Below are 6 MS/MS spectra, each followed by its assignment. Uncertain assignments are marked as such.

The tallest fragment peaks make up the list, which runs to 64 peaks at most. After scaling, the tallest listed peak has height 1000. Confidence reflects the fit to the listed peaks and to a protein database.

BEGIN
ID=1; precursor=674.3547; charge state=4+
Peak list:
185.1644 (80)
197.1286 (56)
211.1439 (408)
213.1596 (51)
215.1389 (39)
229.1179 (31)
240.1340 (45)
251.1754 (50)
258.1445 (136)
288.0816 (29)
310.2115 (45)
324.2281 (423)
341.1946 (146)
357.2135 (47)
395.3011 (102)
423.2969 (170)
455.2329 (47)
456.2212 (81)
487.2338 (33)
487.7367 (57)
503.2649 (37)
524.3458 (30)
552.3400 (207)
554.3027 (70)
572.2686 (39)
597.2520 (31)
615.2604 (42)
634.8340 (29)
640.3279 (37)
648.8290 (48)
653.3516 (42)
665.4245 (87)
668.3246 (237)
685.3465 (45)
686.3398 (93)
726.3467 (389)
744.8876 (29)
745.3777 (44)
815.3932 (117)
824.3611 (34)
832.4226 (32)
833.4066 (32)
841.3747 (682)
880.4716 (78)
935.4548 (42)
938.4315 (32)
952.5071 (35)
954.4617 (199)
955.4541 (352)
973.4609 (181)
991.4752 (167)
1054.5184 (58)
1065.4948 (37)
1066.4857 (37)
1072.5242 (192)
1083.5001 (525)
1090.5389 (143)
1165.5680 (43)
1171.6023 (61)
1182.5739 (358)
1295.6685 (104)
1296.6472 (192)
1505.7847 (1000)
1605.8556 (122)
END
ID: SK[+42.0106]GEELFTGVVPILVELDGDVNGHK - 60% or [+42.0106]-SKGEELFTGVVPILVELDGDVNGHK - 40%
The peaks do not settle the modification site.
Explained peaks (first sequence): 185.16 is int. LV-CO, 197.13 is int. VP, 211.14 is int. PI, 213.16 is int. LV, 229.12 is int. VE, 240.13 is b2-H2O, 258.14 is b2, 288.08 is int. DGD, 310.21 is int. VPI, 324.23 is int. PIL, 341.19 is y3, 357.21 is int. TGVV, 423.30 is int. VPIL, 455.23 is y4, 487.23 is b9-H2O++, 552.34 is int. PILVE, 554.30 is y5, 634.83 is b12-H2O++, 665.42 is int. PILVEL, 668.32 is b6-H2O, 686.34 is b6, 726.35 is y7, 744.89 is y14-NH3++, 815.39 is b7-H2O, 824.36 is y8-NH3, 833.41 is b7, 841.37 is y8, 954.46 is y9, 973.46 is b9-H2O, 991.48 is b9, 1065.49 is y10-H2O, 1066.49 is y10-NH3, 1072.52 is b10-H2O, 1083.50 is y10, 1090.54 is b10, 1165.57 is y11-NH3, 1171.60 is b11-H2O, 1182.57 is y11, 1295.67 is y12, 1505.78 is y14

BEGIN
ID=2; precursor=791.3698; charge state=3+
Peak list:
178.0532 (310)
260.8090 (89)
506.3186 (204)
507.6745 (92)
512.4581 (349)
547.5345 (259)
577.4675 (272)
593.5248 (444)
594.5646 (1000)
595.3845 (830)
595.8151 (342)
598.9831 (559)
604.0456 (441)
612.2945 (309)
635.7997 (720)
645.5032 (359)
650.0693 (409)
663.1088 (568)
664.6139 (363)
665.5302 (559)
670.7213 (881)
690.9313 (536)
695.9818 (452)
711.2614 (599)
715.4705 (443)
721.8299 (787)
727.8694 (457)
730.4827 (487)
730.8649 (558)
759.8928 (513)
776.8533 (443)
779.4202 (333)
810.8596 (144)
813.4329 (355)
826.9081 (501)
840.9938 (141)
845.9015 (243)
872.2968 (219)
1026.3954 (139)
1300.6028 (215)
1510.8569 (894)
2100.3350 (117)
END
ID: unassigned

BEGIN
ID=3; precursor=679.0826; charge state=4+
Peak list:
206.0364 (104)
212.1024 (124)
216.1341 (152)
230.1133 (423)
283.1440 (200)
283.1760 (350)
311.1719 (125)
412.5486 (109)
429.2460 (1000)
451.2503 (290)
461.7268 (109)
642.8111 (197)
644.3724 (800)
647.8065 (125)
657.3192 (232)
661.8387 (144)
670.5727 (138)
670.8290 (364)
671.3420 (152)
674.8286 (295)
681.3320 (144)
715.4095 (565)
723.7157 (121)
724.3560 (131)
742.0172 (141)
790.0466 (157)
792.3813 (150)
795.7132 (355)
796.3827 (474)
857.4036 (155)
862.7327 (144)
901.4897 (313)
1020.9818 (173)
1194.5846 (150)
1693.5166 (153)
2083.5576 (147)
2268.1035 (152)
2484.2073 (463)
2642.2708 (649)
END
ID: AGTVDTKAEQEDKFYEWASKPANK - 90%
Explained peaks: 212.10 is b3-H2O, 216.13 is int. SK, 230.11 is b3, 311.17 is b4-H2O, 429.25 is y4, 451.25 is y8++, 644.37 is y6, 657.32 is y16+++, 670.83 is y11++, 674.83 is precursor-NH3++++, 715.41 is y7, 795.71 is y20+++, 901.49 is y8, 1020.98 is y17++, 2484.21 is y21, 2642.27 is y23

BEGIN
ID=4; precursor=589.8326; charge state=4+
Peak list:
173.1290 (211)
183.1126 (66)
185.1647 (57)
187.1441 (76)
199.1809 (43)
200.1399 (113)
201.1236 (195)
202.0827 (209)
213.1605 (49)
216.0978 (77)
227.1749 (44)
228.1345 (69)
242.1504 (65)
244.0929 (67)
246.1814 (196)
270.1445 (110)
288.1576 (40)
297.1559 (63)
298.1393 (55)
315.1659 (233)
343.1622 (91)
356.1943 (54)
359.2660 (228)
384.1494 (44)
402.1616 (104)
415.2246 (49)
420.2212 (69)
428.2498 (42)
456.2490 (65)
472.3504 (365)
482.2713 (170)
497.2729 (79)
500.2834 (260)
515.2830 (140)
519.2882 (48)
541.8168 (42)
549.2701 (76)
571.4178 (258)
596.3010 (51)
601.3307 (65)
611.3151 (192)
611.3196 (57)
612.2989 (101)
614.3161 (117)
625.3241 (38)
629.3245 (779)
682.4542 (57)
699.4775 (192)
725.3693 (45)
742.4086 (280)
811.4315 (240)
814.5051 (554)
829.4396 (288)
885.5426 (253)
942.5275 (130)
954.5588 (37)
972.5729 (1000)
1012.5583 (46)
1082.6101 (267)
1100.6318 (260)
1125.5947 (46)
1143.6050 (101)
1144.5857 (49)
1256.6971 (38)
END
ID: KVGNTELSISNLQSADQVLLVK - 99%
Explained peaks: 173.13 is int. LS-CO, 183.11 is int. LS-H2O, 185.16 is int. VL-CO, 199.18 is int. LL-CO, 200.14 is int. NL-CO, 201.12 is int. LS, 202.08 is int. SN, 213.16 is int. VL, 216.10 is int. NT, 227.17 is int. LL, 228.13 is int. NL, 242.15 is int. LQ, 244.09 is int. DQ, 246.18 is y2, 270.14 is int. SIS-H2O, 288.16 is int. SIS, 315.17 is b6++, 343.16 is int. DQV, 356.19 is int. NLQ, 359.27 is y3, 402.16 is int. GNTE, 415.22 is b8++, 428.25 is int. ISNL, 456.25 is int. DQVL, 472.35 is y4, 482.27 is b5-H2O, 500.28 is b5, 515.28 is b10++, 541.82 is y10-H2O++, 571.42 is y5, 601.33 is a6, 611.32 is b6-H2O, 612.30 is b6-NH3, 629.32 is b6, 682.45 is y6-NH3, 699.48 is y6, 742.41 is b7, 811.43 is b8-H2O, 814.51 is y7, 829.44 is b8, 885.54 is y8, 942.53 is b9, 954.56 is y9-H2O, 972.57 is y9, 1100.63 is y10, 1125.59 is b11-H2O, 1143.61 is b11, 1256.70 is b12

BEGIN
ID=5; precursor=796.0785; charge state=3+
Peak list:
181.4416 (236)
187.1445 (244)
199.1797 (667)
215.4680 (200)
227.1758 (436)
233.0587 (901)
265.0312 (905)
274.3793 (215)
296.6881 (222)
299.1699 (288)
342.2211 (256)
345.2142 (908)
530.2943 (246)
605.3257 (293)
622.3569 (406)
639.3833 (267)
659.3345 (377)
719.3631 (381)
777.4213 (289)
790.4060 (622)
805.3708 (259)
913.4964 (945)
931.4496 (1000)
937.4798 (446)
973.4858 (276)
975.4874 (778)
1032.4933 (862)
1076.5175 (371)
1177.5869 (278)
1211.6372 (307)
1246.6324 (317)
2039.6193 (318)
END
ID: LGQLNLPTSGDITTGQANSSNVAK - 90%
Explained peaks: 299.17 is b3, 605.33 is y6, 622.36 is b6-NH3, 639.38 is b6, 719.36 is y7, 790.41 is y8, 975.49 is y10, 1076.52 is y11, 1177.59 is y12

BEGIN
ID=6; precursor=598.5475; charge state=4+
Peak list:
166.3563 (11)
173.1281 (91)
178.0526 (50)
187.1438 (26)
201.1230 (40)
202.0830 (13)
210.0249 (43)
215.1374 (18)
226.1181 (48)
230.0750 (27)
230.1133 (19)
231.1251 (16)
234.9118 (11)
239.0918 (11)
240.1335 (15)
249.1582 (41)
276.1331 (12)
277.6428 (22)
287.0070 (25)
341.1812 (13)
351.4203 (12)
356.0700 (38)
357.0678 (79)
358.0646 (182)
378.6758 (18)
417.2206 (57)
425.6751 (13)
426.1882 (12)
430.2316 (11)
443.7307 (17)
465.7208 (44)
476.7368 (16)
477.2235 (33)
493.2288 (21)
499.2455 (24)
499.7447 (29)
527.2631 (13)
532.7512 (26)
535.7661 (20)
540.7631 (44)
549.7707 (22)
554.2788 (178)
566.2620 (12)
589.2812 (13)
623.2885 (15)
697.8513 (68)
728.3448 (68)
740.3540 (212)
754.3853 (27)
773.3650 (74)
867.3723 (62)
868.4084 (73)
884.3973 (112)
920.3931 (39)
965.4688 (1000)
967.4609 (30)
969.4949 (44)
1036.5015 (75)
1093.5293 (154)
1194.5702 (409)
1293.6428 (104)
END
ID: NDKHNFQLTVTGAPQWHNQR - 99%
Explained peaks: 173.13 is int. TV-CO, 187.14 is int. LT-CO, 201.12 is int. TV, 202.08 is a2, 215.14 is int. LT, 226.12 is int. PQ, 230.08 is b2, 230.11 is int. TGA, 276.13 is int. FQ, 277.64 is y4++, 378.68 is b6++, 417.22 is y3, 477.22 is b4-H2O, 499.25 is b8++, 499.74 is b8++ M+1, 540.76 is b9-H2O++, 549.77 is b9++, 554.28 is y4, 589.28 is y10-NH3++, 697.85 is y12++, 740.35 is y5, 754.39 is y13++, 867.37 is b7-NH3, 868.41 is y6, 884.40 is b7, 965.47 is y7, 1036.50 is y8, 1093.53 is y9, 1194.57 is y10, 1293.64 is y11

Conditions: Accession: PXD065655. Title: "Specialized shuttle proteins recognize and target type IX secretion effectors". Sample organism: Flavobacterium johnsoniae. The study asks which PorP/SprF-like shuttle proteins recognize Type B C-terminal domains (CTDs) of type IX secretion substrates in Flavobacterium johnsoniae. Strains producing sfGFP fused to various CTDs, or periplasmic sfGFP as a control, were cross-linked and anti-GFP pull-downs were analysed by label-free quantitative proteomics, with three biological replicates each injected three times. Enzyme used for proteolysis: trypsin. Run on Q Exactive Plus. Note that fragments of known charge are reported as if singly charged.